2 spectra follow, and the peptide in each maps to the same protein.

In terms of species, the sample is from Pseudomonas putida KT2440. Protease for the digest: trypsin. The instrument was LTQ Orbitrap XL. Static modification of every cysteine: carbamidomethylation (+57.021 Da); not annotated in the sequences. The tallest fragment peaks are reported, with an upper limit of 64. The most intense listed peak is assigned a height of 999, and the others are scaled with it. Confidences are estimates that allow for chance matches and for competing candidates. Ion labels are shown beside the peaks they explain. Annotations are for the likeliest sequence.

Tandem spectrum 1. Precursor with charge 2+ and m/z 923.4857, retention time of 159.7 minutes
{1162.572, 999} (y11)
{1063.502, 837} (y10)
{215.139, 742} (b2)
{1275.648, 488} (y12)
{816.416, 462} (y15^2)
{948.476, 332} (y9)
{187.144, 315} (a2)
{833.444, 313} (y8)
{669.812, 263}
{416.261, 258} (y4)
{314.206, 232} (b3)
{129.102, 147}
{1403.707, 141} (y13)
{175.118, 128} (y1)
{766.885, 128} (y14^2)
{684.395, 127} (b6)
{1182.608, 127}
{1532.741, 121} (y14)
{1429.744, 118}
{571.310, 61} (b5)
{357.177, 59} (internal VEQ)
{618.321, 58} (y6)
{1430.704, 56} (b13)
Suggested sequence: TLVEQLVDDSKSDAVAR (confidence 0.90)

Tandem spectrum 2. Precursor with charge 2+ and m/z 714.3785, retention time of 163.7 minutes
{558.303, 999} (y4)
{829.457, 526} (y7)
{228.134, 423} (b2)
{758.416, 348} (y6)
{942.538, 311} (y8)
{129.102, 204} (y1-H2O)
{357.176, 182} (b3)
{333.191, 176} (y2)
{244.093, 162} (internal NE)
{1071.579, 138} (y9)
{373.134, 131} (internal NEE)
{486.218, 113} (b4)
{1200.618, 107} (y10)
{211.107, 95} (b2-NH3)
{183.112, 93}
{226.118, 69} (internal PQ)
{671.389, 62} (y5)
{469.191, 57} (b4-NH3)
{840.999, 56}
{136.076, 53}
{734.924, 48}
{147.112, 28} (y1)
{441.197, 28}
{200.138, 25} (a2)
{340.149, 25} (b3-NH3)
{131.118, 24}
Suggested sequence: LNEELASLPQWK (confidence 0.99)

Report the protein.
endopeptidase La (PP_0680, Q88Q18).

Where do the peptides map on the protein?
LNEELASLPQWK (220-231), TLVEQLVDDSKSDAVAR (281-297).

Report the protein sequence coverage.
29 of its 812 residues (4%).